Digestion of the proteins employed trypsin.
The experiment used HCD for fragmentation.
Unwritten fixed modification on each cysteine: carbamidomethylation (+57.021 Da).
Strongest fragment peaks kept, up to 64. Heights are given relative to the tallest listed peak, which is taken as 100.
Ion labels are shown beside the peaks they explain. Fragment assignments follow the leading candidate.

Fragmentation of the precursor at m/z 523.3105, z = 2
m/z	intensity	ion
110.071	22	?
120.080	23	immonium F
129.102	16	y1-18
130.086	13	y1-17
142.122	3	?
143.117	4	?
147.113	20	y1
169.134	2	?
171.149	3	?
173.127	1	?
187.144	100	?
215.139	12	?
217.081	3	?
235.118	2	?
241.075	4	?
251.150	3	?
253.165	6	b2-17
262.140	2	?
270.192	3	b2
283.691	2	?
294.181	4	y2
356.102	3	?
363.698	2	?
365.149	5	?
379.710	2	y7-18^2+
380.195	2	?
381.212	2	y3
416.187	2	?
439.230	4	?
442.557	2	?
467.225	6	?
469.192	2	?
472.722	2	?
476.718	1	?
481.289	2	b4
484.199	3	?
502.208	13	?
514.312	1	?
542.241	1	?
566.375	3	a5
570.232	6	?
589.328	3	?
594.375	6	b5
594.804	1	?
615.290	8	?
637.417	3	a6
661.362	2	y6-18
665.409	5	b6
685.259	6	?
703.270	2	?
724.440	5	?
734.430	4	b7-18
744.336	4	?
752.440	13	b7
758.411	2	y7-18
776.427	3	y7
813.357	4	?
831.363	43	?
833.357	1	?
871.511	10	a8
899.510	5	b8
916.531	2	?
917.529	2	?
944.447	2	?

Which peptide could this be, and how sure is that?
1. IRPNIASFK [99%]

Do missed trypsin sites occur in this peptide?
Zero.

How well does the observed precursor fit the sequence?
Since the calculated m/z is 523.3113, the error works out to -1.5 ppm.

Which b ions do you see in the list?
b2, b4, b5, b6, b7 and b8.